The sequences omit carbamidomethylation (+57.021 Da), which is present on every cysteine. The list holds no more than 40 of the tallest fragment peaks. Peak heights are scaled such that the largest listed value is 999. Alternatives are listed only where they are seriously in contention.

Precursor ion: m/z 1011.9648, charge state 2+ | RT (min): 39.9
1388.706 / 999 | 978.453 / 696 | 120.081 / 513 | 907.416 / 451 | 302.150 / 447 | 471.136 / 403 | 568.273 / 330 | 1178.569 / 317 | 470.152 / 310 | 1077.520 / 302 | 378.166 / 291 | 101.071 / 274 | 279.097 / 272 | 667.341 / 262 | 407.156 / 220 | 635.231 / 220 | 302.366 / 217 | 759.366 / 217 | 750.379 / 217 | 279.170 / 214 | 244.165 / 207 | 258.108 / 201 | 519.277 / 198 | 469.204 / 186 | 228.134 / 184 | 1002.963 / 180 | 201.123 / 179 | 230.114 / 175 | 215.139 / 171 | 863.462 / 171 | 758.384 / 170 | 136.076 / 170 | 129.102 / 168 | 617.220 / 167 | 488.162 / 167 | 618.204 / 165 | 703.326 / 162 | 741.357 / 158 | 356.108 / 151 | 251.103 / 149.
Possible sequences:
1. QEDDFPLTVAGFSEENPK (very strong, 99%)
Elemental formula: C89H131N21O33
Calculated monoisotopic mass: 2021.9218 Da
Mass error: -3.3 ppm
Explained intensity: 63%
Cleavages seen: 9 of 17
Measured neutral mass: 2021.915 Da
Stretches of unproven order: Q1-E2, P6-L7, G11-F12, S13-N16, P17-K18
Ion assignments:
ion	m/z
a1	101.07
imm F	120.08
y1-H2O	129.10
int(TV)	201.12
int(LT)	215.14
int(VAG)	228.13
a2	230.11
y2	244.17
b2	258.11
b3-NH3	356.11
b4-H2O	470.15
b4-NH3	471.14
b4	488.16
b5-H2O	617.22
b5-NH3	618.20
b5	635.23
y6	703.33
y8	907.42
y9	978.45
precursor-H2O++	1002.96
y10	1077.52
y11	1178.57
y13	1388.71

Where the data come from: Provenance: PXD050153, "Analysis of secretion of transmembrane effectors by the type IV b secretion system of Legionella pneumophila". Species sampled: Legionella pneumophila. Protease: trypsin. Mass spectrometer Q Exactive, fragmentation HCD.